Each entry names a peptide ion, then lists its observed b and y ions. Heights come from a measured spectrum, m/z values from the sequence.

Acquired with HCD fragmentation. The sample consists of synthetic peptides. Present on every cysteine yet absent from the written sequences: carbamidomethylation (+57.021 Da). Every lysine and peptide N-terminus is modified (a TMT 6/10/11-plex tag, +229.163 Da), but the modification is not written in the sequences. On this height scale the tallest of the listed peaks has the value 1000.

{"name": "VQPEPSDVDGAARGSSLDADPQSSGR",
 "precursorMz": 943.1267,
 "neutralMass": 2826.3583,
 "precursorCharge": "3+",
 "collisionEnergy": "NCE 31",
 "mz": [1099.032, 631.316, 816.390, 1006.000, 457.297, 1186.042, 1196.600, 817.380, 923.438, 329.239, 683.393, 982.504, 1072.994],
 "h": [1000, 833, 333, 208, 167, 167, 167, 125, 125, 83, 83, 83, 83],
 "label": ["b20^2+", "y6", "y17^2+", "b18^2+", "b2", "y24^2+", "b9", "y8", "y19^2+", "b1", "b4", "b7", "y22^2+"]}

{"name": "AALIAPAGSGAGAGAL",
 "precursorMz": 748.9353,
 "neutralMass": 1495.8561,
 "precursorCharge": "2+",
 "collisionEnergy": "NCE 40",
 "mz": [669.450, 485.328, 598.413, 372.244, 301.207, 132.102, 837.540, 203.139, 894.561, 260.160, 766.502, 981.593, 1038.615],
 "h": [1000, 640, 630, 300, 90, 70, 70, 40, 30, 20, 10, 10, 10],
 "label": ["b5", "b3", "b4", "b2", "b1", "y1", "b7", "y2", "b8", "y3", "b6", "b9", "b10"]}

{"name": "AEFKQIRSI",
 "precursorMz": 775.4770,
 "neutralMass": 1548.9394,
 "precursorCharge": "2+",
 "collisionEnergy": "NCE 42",
 "mz": [430.250, 301.207, 531.821, 666.414, 1120.704, 577.318, 375.235, 588.363, 560.856, 709.930, 1249.747, 488.319, 616.378, 467.792, 973.636, 1062.635, 934.576],
 "h": [1000, 750, 710, 480, 380, 370, 340, 310, 270, 250, 240, 210, 210, 180, 140, 130, 90],
 "label": ["b2", "b1", "b5^2+", "b7^2+", "y7", "b3", "y3", "b6^2+", "y7^2+", "b8^2+", "y8", "y4", "y5", "b4^2+", "y6", "b5", "b4"]}

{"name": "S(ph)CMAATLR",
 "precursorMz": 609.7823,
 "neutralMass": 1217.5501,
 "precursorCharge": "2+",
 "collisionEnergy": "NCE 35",
 "mz": [175.119, 822.396, 531.325, 397.169, 662.365, 759.277, 830.314, 460.288, 688.240, 288.203, 389.251, 557.199, 1044.446],
 "h": [1000, 260, 150, 140, 140, 130, 130, 120, 120, 110, 70, 40, 40],
 "label": ["y1", "y7", "y5", "b1", "y6", "b4", "b5", "y4", "b3", "y2", "y3", "b2", "b7"]}